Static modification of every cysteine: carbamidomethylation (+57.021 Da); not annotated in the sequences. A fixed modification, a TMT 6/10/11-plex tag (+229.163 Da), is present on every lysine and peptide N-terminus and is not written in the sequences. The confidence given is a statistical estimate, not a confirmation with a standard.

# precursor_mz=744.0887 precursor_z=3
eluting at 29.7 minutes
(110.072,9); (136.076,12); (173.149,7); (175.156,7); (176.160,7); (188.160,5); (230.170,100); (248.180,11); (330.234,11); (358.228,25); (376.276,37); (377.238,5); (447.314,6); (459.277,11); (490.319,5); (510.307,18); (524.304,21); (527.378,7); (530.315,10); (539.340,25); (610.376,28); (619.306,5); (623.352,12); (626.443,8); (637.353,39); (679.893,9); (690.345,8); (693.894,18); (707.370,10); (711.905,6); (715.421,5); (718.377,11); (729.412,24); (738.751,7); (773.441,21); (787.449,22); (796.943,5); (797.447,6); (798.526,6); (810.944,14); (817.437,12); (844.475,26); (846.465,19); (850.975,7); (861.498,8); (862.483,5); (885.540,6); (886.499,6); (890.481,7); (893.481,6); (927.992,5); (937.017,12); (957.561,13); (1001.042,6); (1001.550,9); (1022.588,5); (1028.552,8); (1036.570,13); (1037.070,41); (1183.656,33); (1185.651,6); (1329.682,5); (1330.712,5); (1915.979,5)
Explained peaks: immonium Y at 136.076, tag ion at 230.170, a1 at 330.234, b1 at 358.228, y1 at 376.276, b2 at 459.277, b5²⁺ at 524.304, b3 at 530.315, y2 at 539.340, y3 at 610.376, b7²⁺ at 637.353, b4 at 690.345, b8²⁺ at 693.894, b9²⁺ at 729.412, y4 at 773.441, b10²⁺ at 810.944, y5 at 844.475, b11²⁺ at 846.465, y10²⁺ at 850.975, y11²⁺ at 886.499, b12²⁺ at 927.992, y12²⁺ at 937.017, y6 at 957.561, y8 at 1183.656
Possible identities:
1) QTACKPEIAYAYK (firm, 99%)
Theoretical neutral mass: 2229.2436 Da | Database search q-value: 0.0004 | From protein: Complement C5 (C5, P01031) | Protein's organism: Homo sapiens | Observed mass: 2229.244 Da

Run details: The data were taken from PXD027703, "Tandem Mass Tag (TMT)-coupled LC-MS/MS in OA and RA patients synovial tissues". Material from Homo sapiens was analysed. Conditions of this sample: run type: fraction series; material: synovial tissue; mixed groups: rheumatoid arthritis pools and osteoarthritis pools; extract: high pH reversed-phase peptide fraction. The enzyme used for digestion was trypsin. Instrument = Q Exactive; fragmentation = HCD.